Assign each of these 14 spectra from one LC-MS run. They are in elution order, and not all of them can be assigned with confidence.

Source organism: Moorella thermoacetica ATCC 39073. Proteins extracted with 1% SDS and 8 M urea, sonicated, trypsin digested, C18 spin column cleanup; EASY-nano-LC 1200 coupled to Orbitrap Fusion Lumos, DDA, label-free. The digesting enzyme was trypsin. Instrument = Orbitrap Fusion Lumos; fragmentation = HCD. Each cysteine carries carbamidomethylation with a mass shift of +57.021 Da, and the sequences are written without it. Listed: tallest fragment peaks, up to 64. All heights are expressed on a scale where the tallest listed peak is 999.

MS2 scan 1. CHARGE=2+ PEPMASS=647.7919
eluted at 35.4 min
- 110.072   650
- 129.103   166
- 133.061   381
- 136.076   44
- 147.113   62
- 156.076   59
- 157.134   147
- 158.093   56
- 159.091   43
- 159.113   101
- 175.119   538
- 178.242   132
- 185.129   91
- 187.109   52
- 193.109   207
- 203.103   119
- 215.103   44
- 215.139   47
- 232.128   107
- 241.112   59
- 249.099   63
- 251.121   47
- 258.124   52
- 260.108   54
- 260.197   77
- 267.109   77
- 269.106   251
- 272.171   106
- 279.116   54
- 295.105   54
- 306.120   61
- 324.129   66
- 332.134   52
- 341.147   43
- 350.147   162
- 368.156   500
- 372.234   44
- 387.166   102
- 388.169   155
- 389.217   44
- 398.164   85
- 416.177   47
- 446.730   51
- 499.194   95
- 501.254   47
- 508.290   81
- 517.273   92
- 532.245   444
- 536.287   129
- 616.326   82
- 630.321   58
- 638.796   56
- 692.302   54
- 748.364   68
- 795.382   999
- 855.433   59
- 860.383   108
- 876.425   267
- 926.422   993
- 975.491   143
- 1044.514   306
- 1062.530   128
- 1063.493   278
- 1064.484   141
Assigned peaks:
m/z 110.072: immonium H
m/z 158.093: y1-NH3
m/z 175.119: y1
m/z 187.109: internal-VD-CO
m/z 203.103: a2
m/z 215.103: internal-VD
m/z 241.112: internal-HM-CO
m/z 249.099: internal-EH-H2O
m/z 251.121: internal-MF-CO
m/z 260.108: internal-MQ
m/z 267.109: internal-EH
m/z 269.106: internal-HM
m/z 279.116: internal-MF
m/z 350.147: b3-H2O
m/z 368.156: b3
m/z 389.217: y3
m/z 416.177: internal-HMF
m/z 499.194: b4
m/z 517.273: y4
m/z 532.245: y8²⁺
m/z 795.382: y6
m/z 926.422: y7
Rank 1: TEHMFMQVDR with an M+1 precursor
Reliability: 0.99
Lower-ranked matches: n/a
Modifications: none | Molecular formula: C54H84N16O17S2 | Explained intensity: 55%

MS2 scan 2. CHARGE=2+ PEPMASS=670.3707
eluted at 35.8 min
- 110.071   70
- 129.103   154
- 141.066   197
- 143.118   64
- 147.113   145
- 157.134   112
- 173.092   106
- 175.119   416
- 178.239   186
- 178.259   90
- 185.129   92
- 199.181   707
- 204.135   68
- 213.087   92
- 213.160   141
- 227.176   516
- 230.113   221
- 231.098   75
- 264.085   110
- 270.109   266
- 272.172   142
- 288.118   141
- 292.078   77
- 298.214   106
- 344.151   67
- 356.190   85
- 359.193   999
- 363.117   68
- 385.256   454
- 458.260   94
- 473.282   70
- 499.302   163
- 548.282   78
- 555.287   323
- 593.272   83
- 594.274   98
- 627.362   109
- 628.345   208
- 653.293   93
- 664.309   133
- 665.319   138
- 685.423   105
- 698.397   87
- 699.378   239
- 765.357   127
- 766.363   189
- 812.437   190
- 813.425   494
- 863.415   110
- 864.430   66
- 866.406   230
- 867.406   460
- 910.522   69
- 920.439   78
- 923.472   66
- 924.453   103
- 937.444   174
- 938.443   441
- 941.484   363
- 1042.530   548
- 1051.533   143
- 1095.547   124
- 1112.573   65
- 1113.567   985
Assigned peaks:
m/z 157.134: internal-LA-CO
m/z 173.092: internal-AT
m/z 175.119: y1
m/z 185.129: internal-LA
m/z 199.181: a2
m/z 227.176: b2
m/z 230.113: internal-TQ
m/z 298.214: b3
m/z 385.256: y3
m/z 499.302: y4
m/z 548.282: y10-H2O²⁺
m/z 628.345: y5
m/z 699.378: y6
m/z 813.425: y7
m/z 924.453: y8-NH3
m/z 941.484: y8
m/z 1042.530: y9
m/z 1095.547: y10-H2O
m/z 1113.567: y10
Rank 1: LLATQNAQ[Deamidated]NPIR
Reliability: 0.65
Lower-ranked matches: LLATQN[Deamidated]AQNPIR (0.20); LLATQNAQN[Deamidated]PIR (0.10)
These differ only in where the modification sits.

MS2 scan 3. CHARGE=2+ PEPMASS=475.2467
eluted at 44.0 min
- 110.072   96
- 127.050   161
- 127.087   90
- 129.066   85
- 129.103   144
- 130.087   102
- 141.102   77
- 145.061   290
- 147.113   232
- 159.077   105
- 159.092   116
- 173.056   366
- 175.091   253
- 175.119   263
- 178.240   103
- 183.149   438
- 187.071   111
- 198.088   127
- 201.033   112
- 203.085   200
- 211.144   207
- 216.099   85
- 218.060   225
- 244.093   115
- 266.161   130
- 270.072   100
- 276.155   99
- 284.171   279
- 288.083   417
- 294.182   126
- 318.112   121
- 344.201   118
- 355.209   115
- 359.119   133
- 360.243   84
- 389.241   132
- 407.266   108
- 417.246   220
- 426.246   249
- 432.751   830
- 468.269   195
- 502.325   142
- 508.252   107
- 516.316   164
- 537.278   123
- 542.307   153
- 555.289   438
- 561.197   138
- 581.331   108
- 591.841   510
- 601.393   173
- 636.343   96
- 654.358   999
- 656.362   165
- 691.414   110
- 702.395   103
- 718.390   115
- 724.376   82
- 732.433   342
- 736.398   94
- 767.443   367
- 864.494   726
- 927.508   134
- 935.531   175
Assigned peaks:
m/z 129.103: y1-H2O
m/z 130.087: y1-NH3
m/z 147.113: y1
m/z 218.060: b2
m/z 276.155: y2
m/z 389.241: y3
m/z 502.325: y4
m/z 601.393: y5
m/z 732.433: y6
Rank 1: GCMVLLEK
Reliability: 0.90
Lower-ranked matches: n/a
Modifications: only the fixed ones | Molecular formula: C40H72N10O12S2 | Error: +1.7 ppm | Explained intensity: 12% | Termini: one end was not made by the enzyme

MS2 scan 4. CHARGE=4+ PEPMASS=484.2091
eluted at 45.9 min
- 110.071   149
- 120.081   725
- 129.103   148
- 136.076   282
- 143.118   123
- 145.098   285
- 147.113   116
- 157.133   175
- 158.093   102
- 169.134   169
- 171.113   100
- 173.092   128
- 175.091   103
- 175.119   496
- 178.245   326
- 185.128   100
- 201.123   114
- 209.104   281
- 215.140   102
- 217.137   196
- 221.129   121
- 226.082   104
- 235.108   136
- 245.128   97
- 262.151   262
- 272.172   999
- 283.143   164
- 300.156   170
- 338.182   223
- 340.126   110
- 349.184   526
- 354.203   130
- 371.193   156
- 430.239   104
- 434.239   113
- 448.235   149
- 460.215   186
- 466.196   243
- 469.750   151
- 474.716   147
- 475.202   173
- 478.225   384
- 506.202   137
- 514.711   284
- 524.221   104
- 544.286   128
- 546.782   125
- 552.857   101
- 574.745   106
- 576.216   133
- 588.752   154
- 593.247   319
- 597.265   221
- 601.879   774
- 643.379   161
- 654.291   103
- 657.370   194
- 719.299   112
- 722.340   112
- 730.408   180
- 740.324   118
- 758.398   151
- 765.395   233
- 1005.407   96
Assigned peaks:
m/z 110.071: immonium H
m/z 120.081: immonium F
m/z 158.093: y1-NH3
m/z 175.119: y1
m/z 226.082: b2-H2O
m/z 245.128: y2-NH3
m/z 262.151: y2
m/z 340.126: b3-H2O
m/z 349.184: y3
m/z 460.215: y4-H2O
m/z 478.225: y4
m/z 514.711: b9-H2O²⁺
m/z 593.247: y5
m/z 719.299: b12-H2O²⁺
m/z 740.324: y6
Rank 1: ENNIDHAHDFFDESSR with an M+1 precursor
Reliability: 0.90
Lower-ranked matches: n/a
Modifications: none | Molecular formula: C81H113N25O31 | Explained intensity: 30%

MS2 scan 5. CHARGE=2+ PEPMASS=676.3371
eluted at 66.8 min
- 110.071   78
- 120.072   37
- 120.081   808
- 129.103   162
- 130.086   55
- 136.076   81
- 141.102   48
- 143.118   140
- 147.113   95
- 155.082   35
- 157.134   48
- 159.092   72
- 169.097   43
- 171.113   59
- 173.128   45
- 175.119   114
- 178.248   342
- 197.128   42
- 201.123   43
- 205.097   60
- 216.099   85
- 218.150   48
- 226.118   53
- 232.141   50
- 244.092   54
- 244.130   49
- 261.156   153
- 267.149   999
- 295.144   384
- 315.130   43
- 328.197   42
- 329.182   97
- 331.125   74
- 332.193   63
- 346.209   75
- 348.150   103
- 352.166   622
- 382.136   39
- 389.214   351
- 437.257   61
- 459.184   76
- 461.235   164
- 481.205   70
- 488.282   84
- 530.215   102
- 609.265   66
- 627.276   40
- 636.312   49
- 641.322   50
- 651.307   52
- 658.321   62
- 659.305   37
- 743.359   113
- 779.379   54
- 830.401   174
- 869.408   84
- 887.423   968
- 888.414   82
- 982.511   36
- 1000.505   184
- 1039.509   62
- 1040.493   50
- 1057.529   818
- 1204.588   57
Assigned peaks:
m/z 120.081: immonium F
m/z 129.103: y1-H2O
m/z 130.086: y1-NH3
m/z 143.118: internal-GL-CO
m/z 147.113: y1
m/z 171.113: internal-GL
m/z 205.097: internal-FG
m/z 244.130: y2-NH3
m/z 261.156: y2
m/z 267.149: a2
m/z 295.144: b2
m/z 332.193: y3
m/z 352.166: b3
m/z 389.214: y4
m/z 488.282: y5
m/z 830.401: y9
m/z 869.408: y10-H2O
m/z 887.423: y10
m/z 1000.505: y11
m/z 1039.509: y12-H2O
m/z 1040.493: y12-NH3
m/z 1057.529: y12
m/z 1204.588: y13
Rank 1: FFGLGSDGT[Dehydrated]VGANK
Reliability: 0.40
Lower-ranked matches: FFGLGSD[Dehydrated]GTVGANK (0.40)
These differ only in where the modification sits.

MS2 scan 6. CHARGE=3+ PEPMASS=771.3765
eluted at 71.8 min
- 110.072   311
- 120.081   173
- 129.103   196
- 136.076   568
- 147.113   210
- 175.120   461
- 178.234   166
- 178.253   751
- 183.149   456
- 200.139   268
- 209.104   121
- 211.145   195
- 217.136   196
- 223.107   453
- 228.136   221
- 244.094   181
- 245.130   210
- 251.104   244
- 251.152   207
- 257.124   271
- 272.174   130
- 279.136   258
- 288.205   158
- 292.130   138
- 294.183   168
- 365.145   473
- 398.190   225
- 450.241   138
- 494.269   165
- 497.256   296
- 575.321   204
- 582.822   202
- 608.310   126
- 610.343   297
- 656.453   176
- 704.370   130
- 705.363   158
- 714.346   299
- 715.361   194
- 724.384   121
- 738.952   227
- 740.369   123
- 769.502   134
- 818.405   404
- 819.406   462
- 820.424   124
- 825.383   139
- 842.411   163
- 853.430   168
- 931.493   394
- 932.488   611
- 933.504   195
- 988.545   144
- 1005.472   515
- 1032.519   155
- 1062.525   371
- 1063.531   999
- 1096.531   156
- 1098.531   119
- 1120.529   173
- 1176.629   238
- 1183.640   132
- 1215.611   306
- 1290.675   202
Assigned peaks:
m/z 110.072: immonium H
m/z 120.081: immonium F
m/z 129.103: y1-H2O
m/z 136.076: immonium Y
m/z 147.113: y1
m/z 251.152: b2
m/z 292.130: internal-GYA
m/z 294.183: y2
m/z 398.190: b3
m/z 494.269: y4
m/z 497.256: b4
m/z 608.310: y10²⁺
m/z 610.343: b5
m/z 714.346: y6
m/z 724.384: b6
m/z 825.383: y7-NH3
m/z 842.411: y7
m/z 853.430: b7
m/z 1005.472: y8
m/z 1032.519: b9-CH4SO
m/z 1096.531: b9
m/z 1215.611: y10
Rank 1: IHM[Oxidation]VINEQDPIYQGYAEFK with an M+1 precursor
Reliability: 0.99
Lower-ranked matches: n/a
Modifications: oxidation on M3 | Molecular formula: C105H155N25O32S | Explained intensity: 31%

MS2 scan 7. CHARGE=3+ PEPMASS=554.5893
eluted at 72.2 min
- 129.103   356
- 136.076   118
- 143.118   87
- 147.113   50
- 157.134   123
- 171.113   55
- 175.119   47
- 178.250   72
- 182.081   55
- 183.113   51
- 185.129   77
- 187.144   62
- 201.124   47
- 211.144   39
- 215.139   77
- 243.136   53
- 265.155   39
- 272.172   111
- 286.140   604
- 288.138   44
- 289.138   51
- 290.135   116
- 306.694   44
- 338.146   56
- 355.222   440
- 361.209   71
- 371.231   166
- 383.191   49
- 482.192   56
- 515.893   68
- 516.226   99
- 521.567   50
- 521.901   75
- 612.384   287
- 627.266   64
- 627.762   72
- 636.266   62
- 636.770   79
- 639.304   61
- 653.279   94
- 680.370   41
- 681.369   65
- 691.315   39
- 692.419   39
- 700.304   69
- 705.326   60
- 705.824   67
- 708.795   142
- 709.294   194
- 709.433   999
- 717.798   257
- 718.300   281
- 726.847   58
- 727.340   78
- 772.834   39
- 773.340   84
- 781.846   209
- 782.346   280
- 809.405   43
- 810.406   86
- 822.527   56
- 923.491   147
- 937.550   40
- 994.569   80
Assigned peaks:
m/z 136.076: immonium Y
m/z 182.081: y1
m/z 211.144: b2-NH3
m/z 521.567: y13³⁺
m/z 521.901: y13³⁺ M+1
m/z 639.304: b11-H2O²⁺
m/z 705.326: b12²⁺
m/z 705.824: b12²⁺ M+1
m/z 772.834: y13-H2O²⁺
m/z 773.340: y13-NH3²⁺
m/z 781.846: y13²⁺
m/z 782.346: y13²⁺ M+1
Rank 1: VKENIDQLMVSNAY plus a calcium ion in place of two protons (+37.947 Da), site not determined
Reliability: 0.25
Lower-ranked matches: n/a

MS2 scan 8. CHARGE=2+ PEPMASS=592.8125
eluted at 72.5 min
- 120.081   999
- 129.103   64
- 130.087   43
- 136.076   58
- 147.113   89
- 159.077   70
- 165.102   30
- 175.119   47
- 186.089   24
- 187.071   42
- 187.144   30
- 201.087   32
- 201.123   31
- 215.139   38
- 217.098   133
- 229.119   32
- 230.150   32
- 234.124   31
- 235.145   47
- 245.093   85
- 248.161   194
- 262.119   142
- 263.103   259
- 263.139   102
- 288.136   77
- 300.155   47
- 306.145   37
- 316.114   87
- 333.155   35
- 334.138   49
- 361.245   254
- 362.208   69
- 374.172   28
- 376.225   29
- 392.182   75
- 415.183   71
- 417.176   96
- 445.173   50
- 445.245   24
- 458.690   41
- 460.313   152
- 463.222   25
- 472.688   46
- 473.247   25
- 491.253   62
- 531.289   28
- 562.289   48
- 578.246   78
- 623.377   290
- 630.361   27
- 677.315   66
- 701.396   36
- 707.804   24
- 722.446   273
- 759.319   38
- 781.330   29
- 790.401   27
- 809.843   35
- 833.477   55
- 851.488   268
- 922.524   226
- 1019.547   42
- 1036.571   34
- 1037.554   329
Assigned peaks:
m/z 120.081: immonium F
m/z 129.103: y1-H2O
m/z 130.087: y1-NH3
m/z 136.076: immonium Y
m/z 147.113: y1
m/z 159.077: internal-N[Deamidated]A-CO
m/z 187.071: internal-N[Deamidated]A
m/z 187.144: internal-LT-CO
m/z 201.087: internal-AE
m/z 201.123: internal-EV-CO
m/z 215.139: internal-LT
m/z 229.119: internal-EV
m/z 230.150: y2-H2O
m/z 235.145: internal-VY-CO
m/z 245.093: b2-H2O
m/z 248.161: y2
m/z 263.103: b2
m/z 263.139: internal-VY
m/z 300.155: internal-AEV
m/z 306.145: a3
m/z 316.114: internal-N[Deamidated]AE
m/z 334.138: b3
m/z 361.245: y3
m/z 362.208: internal-VYV
m/z 374.172: internal-EVY-H2O
m/z 376.225: internal-YVL
m/z 392.182: internal-EVY
m/z 415.183: internal-N[Deamidated]AEV
m/z 445.173: b4-H2O
m/z 460.313: y4
m/z 463.222: internal-AEVY
m/z 491.253: internal-EVYV
m/z 623.377: y5
m/z 722.446: y6
m/z 833.477: y7-H2O
m/z 851.488: y7
m/z 922.524: y8
m/z 1019.547: y9-H2O
m/z 1037.554: y9
Rank 1: FN[Deamidated]AEVYVLTK
Reliability: 0.95
Lower-ranked matches: n/a
Modifications: deamidation on N2 | Molecular formula: C56H85N11O17 | Error: -1.7 ppm | Explained intensity: 80%

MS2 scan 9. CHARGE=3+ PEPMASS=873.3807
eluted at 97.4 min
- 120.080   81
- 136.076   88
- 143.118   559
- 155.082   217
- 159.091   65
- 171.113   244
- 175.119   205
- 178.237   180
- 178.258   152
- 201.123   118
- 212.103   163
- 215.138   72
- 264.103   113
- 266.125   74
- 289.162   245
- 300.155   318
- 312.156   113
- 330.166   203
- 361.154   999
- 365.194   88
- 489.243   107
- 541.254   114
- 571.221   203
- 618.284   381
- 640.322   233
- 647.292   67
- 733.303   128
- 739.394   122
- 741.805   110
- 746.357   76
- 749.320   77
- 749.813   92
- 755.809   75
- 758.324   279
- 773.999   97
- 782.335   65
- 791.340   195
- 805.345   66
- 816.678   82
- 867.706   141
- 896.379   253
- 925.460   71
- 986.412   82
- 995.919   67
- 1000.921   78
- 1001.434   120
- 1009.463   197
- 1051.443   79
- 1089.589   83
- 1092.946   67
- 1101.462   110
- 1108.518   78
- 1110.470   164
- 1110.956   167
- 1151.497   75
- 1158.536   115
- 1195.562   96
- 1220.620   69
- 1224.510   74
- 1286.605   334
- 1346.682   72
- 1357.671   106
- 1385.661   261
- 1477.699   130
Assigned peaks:
m/z 136.076: immonium Y
m/z 143.118: a2
m/z 171.113: b2
m/z 175.119: y1
m/z 289.162: y2
m/z 300.155: b3
m/z 312.156: internal-EVT-H2O
m/z 330.166: internal-EVT
m/z 489.243: y4
m/z 618.284: y5
m/z 733.303: y6
m/z 816.678: y21³⁺
m/z 867.706: precursor-NH3³⁺
m/z 896.379: y7
m/z 986.412: y17-H2O²⁺
m/z 1009.463: y8
m/z 1101.462: y19-H2O²⁺
m/z 1108.518: y9
m/z 1110.470: y19²⁺
m/z 1151.497: y20-NH3²⁺
m/z 1195.562: y10
m/z 1224.510: y21²⁺
m/z 1477.699: y13
Rank 1: GIEVTEEVMDGPQSVIYDEAENR with a calcium ion in place of two protons (+37.947 Da); the site is not settled
Reliability: 0.90
Lower-ranked matches: n/a

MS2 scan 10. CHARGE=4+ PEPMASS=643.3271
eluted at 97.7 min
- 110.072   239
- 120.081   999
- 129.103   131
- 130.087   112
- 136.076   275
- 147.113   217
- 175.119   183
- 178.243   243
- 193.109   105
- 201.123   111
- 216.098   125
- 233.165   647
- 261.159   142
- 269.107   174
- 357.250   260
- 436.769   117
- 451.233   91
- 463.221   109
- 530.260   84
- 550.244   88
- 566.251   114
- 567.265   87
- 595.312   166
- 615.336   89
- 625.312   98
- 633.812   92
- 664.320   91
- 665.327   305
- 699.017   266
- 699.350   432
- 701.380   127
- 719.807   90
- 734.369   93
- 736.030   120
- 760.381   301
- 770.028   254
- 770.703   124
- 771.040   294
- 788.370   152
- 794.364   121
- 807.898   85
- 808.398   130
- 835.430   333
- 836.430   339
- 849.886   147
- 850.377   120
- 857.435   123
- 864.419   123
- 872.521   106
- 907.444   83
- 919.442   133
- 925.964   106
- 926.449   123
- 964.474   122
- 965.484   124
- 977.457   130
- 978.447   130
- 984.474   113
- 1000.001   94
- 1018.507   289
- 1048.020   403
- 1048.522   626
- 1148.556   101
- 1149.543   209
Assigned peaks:
m/z 110.072: immonium H
m/z 120.081: immonium F
m/z 129.103: y1-H2O
m/z 130.087: y1-NH3
m/z 136.076: immonium Y
m/z 147.113: y1
m/z 233.165: a2
m/z 261.159: b2
m/z 357.250: y3
m/z 436.769: y8²⁺
m/z 699.017: y19³⁺
m/z 699.350: y19³⁺ M+1
m/z 807.898: y15²⁺
m/z 808.398: y22³⁺
m/z 849.886: b15²⁺
m/z 857.435: b7
m/z 872.521: y8
m/z 925.964: y17²⁺
m/z 1048.020: y19²⁺
m/z 1048.522: y19²⁺ M+1
Rank 1: FLSQPFHVAEAFTGQPGVYVPLK and a potassium ion in place of a proton (+37.956 Da), position not fixed by the fragments
Reliability: 0.40
Lower-ranked matches: n/a

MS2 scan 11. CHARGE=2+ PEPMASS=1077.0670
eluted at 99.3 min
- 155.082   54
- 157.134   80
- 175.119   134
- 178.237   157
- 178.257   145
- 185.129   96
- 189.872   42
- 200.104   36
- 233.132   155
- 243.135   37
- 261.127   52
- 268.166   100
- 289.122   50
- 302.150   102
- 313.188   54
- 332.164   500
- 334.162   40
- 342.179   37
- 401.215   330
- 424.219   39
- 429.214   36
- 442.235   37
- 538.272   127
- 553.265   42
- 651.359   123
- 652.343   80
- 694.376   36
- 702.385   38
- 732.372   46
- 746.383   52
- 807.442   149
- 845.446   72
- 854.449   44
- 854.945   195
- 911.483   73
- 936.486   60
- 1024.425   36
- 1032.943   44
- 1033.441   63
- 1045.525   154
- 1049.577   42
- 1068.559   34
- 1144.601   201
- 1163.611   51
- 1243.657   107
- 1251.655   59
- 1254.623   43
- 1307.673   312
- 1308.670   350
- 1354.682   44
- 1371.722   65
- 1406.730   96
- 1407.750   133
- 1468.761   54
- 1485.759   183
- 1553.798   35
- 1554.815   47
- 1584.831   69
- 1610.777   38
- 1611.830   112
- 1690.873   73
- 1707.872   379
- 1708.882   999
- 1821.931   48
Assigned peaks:
m/z 157.134: a2
m/z 175.119: y1
m/z 185.129: b2
m/z 268.166: b3-CH4SO
m/z 302.150: internal-PGF
m/z 332.164: b3
m/z 401.215: y3
m/z 538.272: y4
m/z 651.359: y5
m/z 746.383: b7
m/z 807.442: y7
m/z 845.446: b8
m/z 854.449: y16²⁺
m/z 854.945: y16²⁺ M+1
m/z 936.486: y8
m/z 1049.577: y9
m/z 1163.611: y10
m/z 1307.673: y12
m/z 1308.670: y12 M+1
m/z 1406.730: y13
m/z 1553.798: y14
m/z 1690.873: y16-NH3
m/z 1707.872: y16
m/z 1708.882: y16 M+1
Rank 1: ALM[Oxidation]IPGFVGSNIEGVLHPER with an M+1 precursor
Reliability: 0.99
Lower-ranked matches: n/a
Modifications: oxidation on M3 | Molecular formula: C96H154N26O28S | Explained intensity: 61%

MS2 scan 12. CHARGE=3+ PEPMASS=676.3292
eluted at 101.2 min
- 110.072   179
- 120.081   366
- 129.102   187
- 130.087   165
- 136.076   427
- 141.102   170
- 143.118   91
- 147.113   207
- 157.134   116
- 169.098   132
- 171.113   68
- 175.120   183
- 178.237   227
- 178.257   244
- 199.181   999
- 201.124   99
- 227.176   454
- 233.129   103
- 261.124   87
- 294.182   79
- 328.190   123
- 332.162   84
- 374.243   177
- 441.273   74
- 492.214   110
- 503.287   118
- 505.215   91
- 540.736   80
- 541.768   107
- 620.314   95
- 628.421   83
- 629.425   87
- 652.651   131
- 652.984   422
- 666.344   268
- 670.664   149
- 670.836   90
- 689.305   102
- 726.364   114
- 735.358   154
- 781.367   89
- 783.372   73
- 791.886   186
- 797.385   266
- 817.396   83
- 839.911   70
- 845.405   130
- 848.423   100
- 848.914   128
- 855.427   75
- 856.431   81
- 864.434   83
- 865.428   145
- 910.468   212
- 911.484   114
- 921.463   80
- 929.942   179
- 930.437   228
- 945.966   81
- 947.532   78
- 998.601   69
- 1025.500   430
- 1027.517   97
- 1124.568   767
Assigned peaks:
m/z 120.081: immonium F
m/z 129.102: y1-H2O
m/z 130.087: y1-NH3
m/z 136.076: immonium Y
m/z 141.102: a2
m/z 147.113: y1
m/z 169.098: b2
m/z 294.182: y2
m/z 332.162: b3
m/z 652.651: y17³⁺
m/z 670.664: precursor-NH3³⁺
m/z 839.911: y15-NH3²⁺
m/z 848.423: y15²⁺
m/z 929.942: y16²⁺
m/z 930.437: y16²⁺ M+1
m/z 947.532: y9
Rank 1: APYIEEIEPPAEALATFK, carrying a calcium ion in place of two protons (+37.947 Da) at an undetermined site
Reliability: 0.30
Lower-ranked matches: n/a

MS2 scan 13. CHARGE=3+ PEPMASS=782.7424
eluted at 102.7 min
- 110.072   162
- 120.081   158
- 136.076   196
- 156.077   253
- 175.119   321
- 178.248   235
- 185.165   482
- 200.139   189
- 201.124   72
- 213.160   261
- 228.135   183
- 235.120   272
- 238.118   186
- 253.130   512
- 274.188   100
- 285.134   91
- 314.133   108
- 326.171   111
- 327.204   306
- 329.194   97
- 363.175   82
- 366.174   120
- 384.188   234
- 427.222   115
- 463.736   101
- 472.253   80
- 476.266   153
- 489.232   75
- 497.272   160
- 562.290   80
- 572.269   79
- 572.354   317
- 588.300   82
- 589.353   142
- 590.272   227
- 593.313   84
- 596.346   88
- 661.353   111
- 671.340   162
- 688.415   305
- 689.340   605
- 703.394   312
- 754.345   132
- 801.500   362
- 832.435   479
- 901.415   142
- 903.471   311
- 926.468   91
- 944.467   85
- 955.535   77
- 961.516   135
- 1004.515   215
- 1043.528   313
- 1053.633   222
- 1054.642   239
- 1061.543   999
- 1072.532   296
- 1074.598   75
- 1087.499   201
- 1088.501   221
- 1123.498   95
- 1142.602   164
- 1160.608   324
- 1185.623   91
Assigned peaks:
m/z 136.076: immonium Y
m/z 175.119: y1
m/z 185.165: internal-LV-CO
m/z 213.160: internal-LV
m/z 274.188: y2
m/z 314.133: b3
m/z 326.171: internal-PDL
m/z 384.188: internal-PGTQ
m/z 427.222: b4
m/z 489.232: internal-PDLY
m/z 497.272: internal-PGTQL
m/z 562.290: a5
m/z 572.269: b5-H2O
m/z 572.354: y5
m/z 588.300: internal-PDLYV
m/z 590.272: b5
m/z 661.353: a6
m/z 671.340: b6-H2O
m/z 689.340: b6
m/z 703.394: y6
m/z 832.435: y7
m/z 903.471: y8
m/z 926.468: b9-H2O
m/z 944.467: b9
m/z 1004.515: y9
m/z 1043.528: y10-H2O
m/z 1061.543: y10
m/z 1072.532: b10
m/z 1142.602: y11-H2O
m/z 1160.608: y11
m/z 1185.623: b11
Rank 1: TPDLYVPGTQLVGTAEMGQLVR with an M+1 precursor
Reliability: 0.99
Lower-ranked matches: n/a
Modifications: none | Molecular formula: C103H169N27O33S | Explained intensity: 57%

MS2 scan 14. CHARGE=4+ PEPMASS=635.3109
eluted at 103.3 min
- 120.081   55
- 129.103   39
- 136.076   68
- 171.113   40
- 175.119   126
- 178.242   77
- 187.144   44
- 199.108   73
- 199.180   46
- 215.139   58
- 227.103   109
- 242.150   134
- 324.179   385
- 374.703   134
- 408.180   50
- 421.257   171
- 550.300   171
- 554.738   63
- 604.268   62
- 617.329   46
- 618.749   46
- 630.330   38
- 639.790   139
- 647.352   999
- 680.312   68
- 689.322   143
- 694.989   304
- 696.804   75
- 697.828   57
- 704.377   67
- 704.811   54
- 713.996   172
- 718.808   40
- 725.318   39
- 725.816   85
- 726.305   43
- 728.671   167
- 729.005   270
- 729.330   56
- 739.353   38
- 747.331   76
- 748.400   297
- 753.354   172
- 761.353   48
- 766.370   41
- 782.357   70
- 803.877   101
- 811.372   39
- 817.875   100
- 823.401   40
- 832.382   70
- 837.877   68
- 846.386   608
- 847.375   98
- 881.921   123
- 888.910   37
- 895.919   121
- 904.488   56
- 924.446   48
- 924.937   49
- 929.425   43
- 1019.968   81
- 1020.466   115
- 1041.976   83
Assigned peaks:
m/z 120.081: immonium F
m/z 175.119: y1
m/z 242.150: b3
m/z 324.179: y5²⁺
m/z 374.703: y6²⁺
m/z 421.257: y3
m/z 550.300: y4
m/z 630.330: y5-NH3
m/z 647.352: y5
m/z 748.400: y6
m/z 904.488: y8
m/z 1041.976: y18²⁺
Rank 1: AGLITPEMEQVAVQEGVTPEFVR and a calcium ion in place of two protons (+37.947 Da), position not fixed by the fragments
Reliability: 0.40
Lower-ranked matches: n/a